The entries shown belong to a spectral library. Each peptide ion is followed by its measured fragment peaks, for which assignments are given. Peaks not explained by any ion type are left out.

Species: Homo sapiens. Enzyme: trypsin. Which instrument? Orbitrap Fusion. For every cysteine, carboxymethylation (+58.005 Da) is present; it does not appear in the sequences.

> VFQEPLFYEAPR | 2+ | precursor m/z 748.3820
136.08 1 imm. Y
175.12 1 y1
211.14 2 PL internal
219.15 15 a2
230.11 5 QE-CO internal
240.10 3 QE-H2O internal
247.14 9 b2
258.11 14 QE internal
272.17 6 y2
276.13 8 FQ internal
343.21 6 y3
375.20 12 b3
405.18 5 FQE internal
472.25 3 y4
496.76 5 y8++
504.24 6 b4
616.31 9 y10-H2O++
635.31 13 y5
690.33 2 y11-NH3++
782.38 9 y6
895.46 6 y7
975.50 2 y8-NH3
992.52 100 y8
1103.54 4 y9-H2O
1121.56 27 y9
1232.59 5 y10-NH3
1249.61 13 y10
Est. probability: 0.99

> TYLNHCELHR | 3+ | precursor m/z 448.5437
136.08 25 imm. Y
175.12 18 y1
200.14 3 LN-CO internal
228.13 8 LN internal
237.12 100 a2
252.11 7 NH internal
265.12 8 b2
312.18 9 y2
365.19 9 LNH internal
425.26 10 y3
426.69 50 y6++
475.20 13 y7-NH3++
483.71 29 y7++
531.74 25 y8-NH3++
540.26 44 y8++
554.30 15 y4
613.27 5 y9-NH3++
621.79 19 y9++
715.32 44 y5
852.37 19 y6
966.42 8 y7
Est. probability: 0.99